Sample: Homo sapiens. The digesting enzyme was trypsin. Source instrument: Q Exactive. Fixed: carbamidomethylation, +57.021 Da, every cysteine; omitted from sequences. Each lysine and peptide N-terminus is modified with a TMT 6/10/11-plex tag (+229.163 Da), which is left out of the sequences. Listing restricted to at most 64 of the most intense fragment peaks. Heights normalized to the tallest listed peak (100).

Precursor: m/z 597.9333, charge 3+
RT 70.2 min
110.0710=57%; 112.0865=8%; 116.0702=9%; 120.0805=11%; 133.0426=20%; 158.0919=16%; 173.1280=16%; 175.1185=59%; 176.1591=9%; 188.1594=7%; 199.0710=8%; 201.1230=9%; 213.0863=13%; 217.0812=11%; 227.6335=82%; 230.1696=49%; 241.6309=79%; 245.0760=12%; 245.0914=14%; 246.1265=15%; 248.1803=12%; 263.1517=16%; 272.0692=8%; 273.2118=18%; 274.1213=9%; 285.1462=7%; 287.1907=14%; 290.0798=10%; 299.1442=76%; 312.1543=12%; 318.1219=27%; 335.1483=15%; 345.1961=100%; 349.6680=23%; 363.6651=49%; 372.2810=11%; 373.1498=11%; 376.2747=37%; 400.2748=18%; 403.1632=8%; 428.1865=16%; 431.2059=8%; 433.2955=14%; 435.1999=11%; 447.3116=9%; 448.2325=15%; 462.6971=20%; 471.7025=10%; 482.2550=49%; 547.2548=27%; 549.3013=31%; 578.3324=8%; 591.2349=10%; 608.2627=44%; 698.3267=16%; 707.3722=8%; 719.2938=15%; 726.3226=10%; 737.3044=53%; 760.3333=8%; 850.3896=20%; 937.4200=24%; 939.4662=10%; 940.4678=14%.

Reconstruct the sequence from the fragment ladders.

From precursor m/z 597.9333 and charge 3+, the neutral mass comes to 1790.778 Da.

y ladder, read from the C-terminal end, beginning with water plus a proton (19.018):
y1 175.1185: +156.1007 = R
y2 335.1483: +160.0298 = C(+57.02)
y3 448.2325: +113.0842 = L/I
y4 608.2627: +160.0302 = C(+57.02)
y5 737.3044: +129.0417 = E
y6 850.3896: +113.0852 = L/I
y7 937.4200: +87.0304 = S
Remainder from the last y ion to MH+: 854.37 = an open gap

b series | from N-terminus | start H+ (1.007):
b1 345.1961: +344.1888 = tentatively D, after taking off the terminal +229.16
b2 482.2550: +137.0589 = H
b4 726.3226: +244.0676 = tentatively D + E, order unknown

Given the precursor mass, the b ion at 726.3226 and the y ion at 937.4200 break bonds that are 129.05 apart: E

The steps fix (344.1888 Da)H(244.0676 Da)ESLECLCR, where a mass stands for residues that they leave open. I and L are not distinguished.

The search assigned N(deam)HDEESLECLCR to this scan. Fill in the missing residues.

344.1888 Da is (tmt)-N(deam), whose residues add up to 344.190.
244.0676 Da is DE, whose residues add up to 244.070.
Its calculated mass is 1790.777 Da, and the precursor gives 1790.778.

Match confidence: confident
Ions assigned:
175.1185,y1+
335.1483,y2+
448.2325,y3+
608.2627,y4+
737.3044,y5+
850.3896,y6+
937.4200,y7+
345.1961,b1+
482.2550,b2+
241.6309,b2++
299.1442,b3++
726.3226,b4+
363.6651,b4++
428.1865,b5++
471.7025,b6++
158.0919,y1-NH3+
318.1219,y2-NH3+
431.2059,y3-NH3+
591.2349,y4-NH3+
719.2938,y5-H2O+
462.6971,b6-H2O++
698.3267,a4+
173.1280,SL-CO internal
199.0710,ES-H2O internal
201.1230,SL internal
217.0812,ES internal
245.0760,DE internal
246.1265,CL-CO internal
272.0692,EC-H2O internal
274.1213,CL internal
290.0798,EC internal
403.1632,LEC internal
110.0710,imm(H)
112.0865,imm(R-NH3)
133.0426,imm(C(cam))
230.1696,cleaved tag